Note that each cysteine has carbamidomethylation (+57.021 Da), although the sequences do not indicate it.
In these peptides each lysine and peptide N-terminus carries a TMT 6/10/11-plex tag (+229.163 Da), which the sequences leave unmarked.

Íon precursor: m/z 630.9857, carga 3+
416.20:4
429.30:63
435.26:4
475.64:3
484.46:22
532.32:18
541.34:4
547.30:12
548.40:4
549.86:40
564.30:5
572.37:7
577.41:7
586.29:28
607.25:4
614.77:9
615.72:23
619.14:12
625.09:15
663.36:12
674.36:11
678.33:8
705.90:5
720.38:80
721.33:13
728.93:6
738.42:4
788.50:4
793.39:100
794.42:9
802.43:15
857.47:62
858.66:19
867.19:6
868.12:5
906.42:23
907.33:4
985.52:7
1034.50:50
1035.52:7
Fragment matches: b5 = 793.39 | y6 = 720.38 | y7²⁺ = 429.30 | y7 = 857.47 | b7 = 1034.50 | y9²⁺ = 549.86 | b8²⁺ = 586.29 | b6 = 906.42 | y8-H2O²⁺ = 484.46 | y7 isotope = 858.66 | parent-H2O³⁺ = 625.09 | b12²⁺ = 802.43 | y6 isotope = 721.33 | y5 = 663.36 | b3 = 547.30 | b5 isotope = 794.42 | b9²⁺ = 614.77 | b4 = 678.33 | y8 = 985.52 | b7 isotope = 1035.52 | b8-H2O²⁺ = 577.41 | b11²⁺ = 728.93 | b6 isotope = 907.33 | b2 = 416.20 | y3 = 435.26 | y12²⁺ = 738.42 | y10²⁺ = 607.25
Proposed peptide: GEMMDLQHGS[Formyl]LFLR - high
PTMs: formylation on S10
Molecular formula: C79[13C]4H132N21[15N]O24S2
Theoretical neutral mass: 1889.9331 Da
Error: +1.2 ppm
Explained intensity: 86%
Bond coverage: 10 of 13
From protein: L-lactate dehydrogenase A chain (LDHA, P00338)
Location: 60-73
Observed mass: 1889.935 Da
Order not fixed by the main ion series: G1-E2, S10-L11, L13-R14

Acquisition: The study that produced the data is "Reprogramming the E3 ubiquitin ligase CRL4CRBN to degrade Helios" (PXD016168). The sample derives from Homo sapiens. Conditions of this sample: run type: fraction series; strain: Jurkat; material: cells; health: T-cell acute lymphoblastic leukemia cell line; time: 4 hours; tmt channels: vehicle (DMSO) x3, ALV1 1 µM, ALV2 1 µM; fraction: 5. Enzymatic digestion was performed using trypsin. Fragmentation by CID; spectra measured on Orbitrap Fusion Lumos. The fragment scans are low resolution (about ±0.5 m/z).